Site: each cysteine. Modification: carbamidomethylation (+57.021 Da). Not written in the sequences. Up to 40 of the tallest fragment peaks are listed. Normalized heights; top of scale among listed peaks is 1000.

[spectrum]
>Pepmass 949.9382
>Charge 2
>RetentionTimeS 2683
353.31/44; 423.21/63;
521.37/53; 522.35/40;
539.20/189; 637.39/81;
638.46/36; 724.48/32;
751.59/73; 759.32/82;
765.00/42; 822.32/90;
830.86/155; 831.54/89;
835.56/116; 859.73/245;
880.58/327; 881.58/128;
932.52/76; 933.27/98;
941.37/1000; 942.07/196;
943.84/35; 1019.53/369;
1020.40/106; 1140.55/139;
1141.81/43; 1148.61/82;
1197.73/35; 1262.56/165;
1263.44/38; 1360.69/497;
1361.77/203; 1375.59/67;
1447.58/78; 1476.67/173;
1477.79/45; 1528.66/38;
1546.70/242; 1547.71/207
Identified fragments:
mz,ion
353.31,y3 +NGY
539.20,y5 +SV
759.32,y7 +GY
1019.53,y9 +PY
1148.61,y10 +E
1262.56,y11 +N
1375.59,y12 +L
1476.67,y13 +T
423.21,b3 +HWV
637.39,b5 +TL
751.59,b6 +N
880.58,b7 +E
1140.55,b9 +PY
1197.73,b10 +G
1360.69,b11 +Y
1447.58,b12 +S
724.48,b12++
1546.70,b13 +V
830.86,b14++ +N
859.73,b15++ +G
521.37,y5-H2O
1528.66,b13-H2O
941.37,precursor-H2O++
638.46,b5 M+1
881.58,b7 M+1
1020.40,y9 M+1
1263.44,y11 M+1
1361.77,b11 M+1
1477.79,y13 M+1
1547.71,b13 M+1
Proposed peptides:
* HWVTLNEPYGYSVNGY (99%)
Modifications: none
Chemical formula: C89H119N21O26
Calculated monoisotopic mass: 1897.8635 Da
Error: -0.9 ppm
Share of listed intensity explained: 86%
Backbone bonds with an ion: 12 of 15
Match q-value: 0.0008
Cleavage: one end was not made by the enzyme

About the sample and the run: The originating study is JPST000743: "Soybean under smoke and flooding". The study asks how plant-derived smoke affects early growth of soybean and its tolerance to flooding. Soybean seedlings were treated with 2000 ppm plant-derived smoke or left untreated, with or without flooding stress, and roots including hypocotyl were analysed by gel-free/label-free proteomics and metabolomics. The proteins had been digested by trypsin. MS/MS acquired on LTQ Orbitrap. Fragment masses are of low resolution, good to about 0.5 m/z.